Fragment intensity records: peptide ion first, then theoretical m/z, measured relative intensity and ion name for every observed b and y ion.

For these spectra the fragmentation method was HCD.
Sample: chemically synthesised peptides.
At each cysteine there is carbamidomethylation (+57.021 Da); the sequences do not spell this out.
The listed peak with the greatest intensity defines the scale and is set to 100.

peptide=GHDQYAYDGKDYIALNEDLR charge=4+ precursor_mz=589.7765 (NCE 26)
175.119|5 "y1+"
195.088|6 "b2+"
288.203|32 "y2+"
310.115|3 "b3+"
323.661|5 "y5++"
336.640|2 "b6++"
380.203|10 "y6++"
403.230|17 "y3+"
415.722|2 "y7++"
438.173|8 "b4+"
532.273|26 "y4+"
601.237|16 "b5+"
625.757|17 "b11++"
646.315|100 "y5+"
651.959|2 "b17+++"
672.274|26 "b6+"
703.867|1 "y12++"
707.289|56 "b12++"
759.400|28 "y6+"
761.381|8 "y13++"
763.831|36 "b13++"
799.350|59 "b14++"
830.437|22 "y7+"
835.337|15 "b7+"
842.912|11 "y14++"
855.892|9 "b15++"
912.913|3 "b16++"
950.364|8 "b8+"
1007.385|3 "b9+"
1135.480|1 "b10+"
1250.507|1 "b11+"

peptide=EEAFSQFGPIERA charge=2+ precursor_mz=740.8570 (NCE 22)
246.156|16 "y2+"
259.092|21 "b2+"
330.130|33 "b3+"
375.199|21 "y3+"
459.246|2 "y8++"
477.198|17 "b4+"
488.283|2 "y4+"
502.762|5 "y9++"
564.230|8 "b5+"
576.296|10 "y10++"
585.336|36 "y5+"
611.814|19 "y11++"
642.357|100 "y6+"
676.336|2 "y12++"
692.289|13 "b6+"
696.333|9 "b12++"
789.425|66 "y7+"
839.357|17 "b7+"
896.378|8 "b8+"
917.484|27 "y8+"
1004.516|58 "y9+"
1106.515|4 "b10+"
1151.584|19 "y10+"
1222.621|14 "y11+"
1235.558|2 "b11+"

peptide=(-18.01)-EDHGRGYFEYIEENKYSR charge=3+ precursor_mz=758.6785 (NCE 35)
175.119|19 "y1+"
262.151|14 "y2+"
277.158|6 "y4++"
289.128|2 "b5++"
317.638|3 "b6++"
334.180|4 "y5++"
364.125|16 "b3+"
398.701|3 "y6++"
399.170|23 "b7++"
421.147|2 "b4+"
425.214|28 "y3+"
463.222|9 "y7++"
472.704|28 "b8++"
519.764|9 "y8++"
537.225|100 "b9++"
553.309|18 "y4+"
577.248|6 "b5+"
601.296|5 "y9++"
618.757|26 "b10++"
634.269|5 "b6+"
667.352|36 "y5+"
675.299|2 "b11++"
796.395|44 "y6+"
797.333|20 "b7+"
925.437|88 "y7+"
944.401|16 "b8+"
955.955|5 "y15++"
1038.521|34 "y8+"
1073.443|56 "b9+"
1201.585|15 "y9+"
1236.507|24 "b10+"
1330.627|3 "y10+"
1349.591|3 "b11+"
1478.634|3 "b12+"

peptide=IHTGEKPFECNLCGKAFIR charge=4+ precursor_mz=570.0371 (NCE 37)
175.119|35 "y1+"
218.139|4 "y3++"
251.150|100 "b2+"
288.203|13 "y2+"
317.705|4 "y5++"
346.216|4 "y6++"
352.198|9 "b3+"
409.219|3 "b4+"
426.231|18 "y7++"
435.271|34 "y3+"
482.773|7 "y8++"
506.309|94 "y4+"
520.264|6 "b9++"
537.931|7 "y13+++"
538.262|14 "b5+"
539.795|5 "y9++"
580.629|4 "y14+++"
591.280|3 "b15+++"
600.279|3 "b10++"
619.810|23 "y10++"
634.404|17 "y5+"
642.650|3 "y16+++"
657.301|4 "b11++"
666.357|3 "b6+"
676.333|11 "y17+++"
684.332|22 "y11++"
691.425|81 "y6+"
757.866|19 "y12++"
806.392|46 "y13++"
851.456|82 "y7+"
870.440|4 "y14++"
963.472|2 "y16++"
964.540|19 "y8+"
1078.583|15 "y9+"
1238.613|12 "y10+"
1313.594|2 "b11+"
1367.656|9 "y11+"
1514.724|3 "y12+"
1611.777|2 "y13+"

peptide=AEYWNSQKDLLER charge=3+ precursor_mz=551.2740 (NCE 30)
175.119|11 "y1+"
201.087|43 "b2+"
304.162|6 "y2+"
364.150|4 "b3+"
387.229|3 "y6++"
417.246|11 "y3+"
451.259|1 "y7++"
494.775|14 "y8++"
530.330|12 "y4+"
551.796|43 "y9++"
644.836|50 "y10++"
726.367|100 "y11++"
773.452|8 "y6+"
790.889|12 "y12++"
901.510|4 "y7+"
988.542|8 "y8+"
1102.585|10 "y9+"

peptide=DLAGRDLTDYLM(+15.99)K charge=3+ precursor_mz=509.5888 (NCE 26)
147.113|2 "y1+"
229.118|24 "b2+"
294.148|4 "y2+"
300.155|2 "b3+"
393.689|1 "y6++"
407.232|3 "y3+"
570.296|5 "y4+"
614.306|20 "y10++"
628.305|2 "b6+"
649.824|100 "y11++"
685.323|4 "y5+"
741.389|1 "b7+"
786.370|2 "y6+"

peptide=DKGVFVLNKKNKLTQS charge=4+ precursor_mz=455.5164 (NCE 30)
106.050|24 "y1+"
234.108|5 "y2+"
244.129|10 "b2+"
274.147|2 "b5++"
301.151|7 "b3+"
335.156|5 "y3+"
354.208|4 "y9+++"
380.224|3 "b7++"
391.903|2 "y10+++"
400.219|64 "b4+"
415.243|1 "b11+++"
424.926|2 "y11+++"
473.788|8 "y8++"
473.949|2 "y12+++"
501.293|4 "b9++"
530.809|33 "y9++"
547.287|86 "b5+"
572.005|4 "b15+++"
576.335|5 "y5+"
587.351|100 "y10++"
636.885|33 "y11++"
646.356|23 "b6+"
690.378|6 "y6+"
710.420|8 "y12++"
818.473|8 "y7+"
946.568|3 "y8+"
1060.611|2 "y9+"